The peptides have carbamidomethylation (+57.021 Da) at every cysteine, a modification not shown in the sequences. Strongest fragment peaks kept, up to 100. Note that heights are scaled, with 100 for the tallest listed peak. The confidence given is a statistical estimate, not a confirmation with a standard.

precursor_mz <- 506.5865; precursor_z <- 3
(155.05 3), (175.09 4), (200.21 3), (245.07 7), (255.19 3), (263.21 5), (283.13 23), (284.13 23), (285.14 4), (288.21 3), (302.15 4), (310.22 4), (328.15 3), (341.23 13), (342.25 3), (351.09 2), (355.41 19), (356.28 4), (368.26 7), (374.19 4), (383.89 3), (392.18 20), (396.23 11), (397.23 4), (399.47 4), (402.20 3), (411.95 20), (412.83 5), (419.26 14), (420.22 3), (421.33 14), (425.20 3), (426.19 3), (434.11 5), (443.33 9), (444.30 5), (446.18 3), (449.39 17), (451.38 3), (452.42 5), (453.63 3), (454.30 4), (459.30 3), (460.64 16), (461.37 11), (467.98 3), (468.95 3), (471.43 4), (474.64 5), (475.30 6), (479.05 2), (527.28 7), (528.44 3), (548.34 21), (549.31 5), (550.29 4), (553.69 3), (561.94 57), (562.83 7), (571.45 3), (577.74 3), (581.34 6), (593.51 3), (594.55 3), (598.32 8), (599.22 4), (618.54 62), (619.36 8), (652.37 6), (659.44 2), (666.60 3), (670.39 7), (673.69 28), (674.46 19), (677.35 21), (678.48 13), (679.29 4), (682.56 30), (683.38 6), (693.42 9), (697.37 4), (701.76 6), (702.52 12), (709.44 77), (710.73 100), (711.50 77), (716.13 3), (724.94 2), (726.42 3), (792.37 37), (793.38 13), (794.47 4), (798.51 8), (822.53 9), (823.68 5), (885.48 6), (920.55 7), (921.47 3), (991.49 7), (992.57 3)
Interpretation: PGQIMAKDEEMIR (prob. 0.99)
Chemical formula: C63H108N18O21S2
Bonds covered: 12 of 12
Species: Mesomycoplasma hyopneumoniae
Residues the ladder does not order: none
Explained peaks:
y12^2 710.73
y10^2 618.54
y9^2 561.94
y6 792.37
y11^2 682.56
b3 283.13
y5 677.35
y4 548.34
y7^2 460.64
y3 419.26
b8^2 421.33
y6 13C 793.38
b4 396.23
b6 598.32
b5 527.28
y8 991.49
y7 920.55
y4 13C 549.31
y1 175.09
b6 13C 599.22
b4 13C 397.23
b7 726.42
y2 288.21
y3 13C 420.22
y8 13C 992.57
a3 255.19
b5 13C 528.44
y7 13C 921.47
b2 155.05

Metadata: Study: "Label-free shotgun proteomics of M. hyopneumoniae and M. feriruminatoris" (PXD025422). The study's record names Mesomycoplasma hyopneumoniae 232 and Mycoplasma feriruminatoris. The sample: strain: 232; material: cells; medium: Hayflick medium without glucose with 0.5% sodium pyruvate; time: 48 h growth. Enzyme: trypsin. Mass spectrometer LTQ Orbitrap Velos, fragmentation CID. Fragment m/z values are accurate only to about 0.5.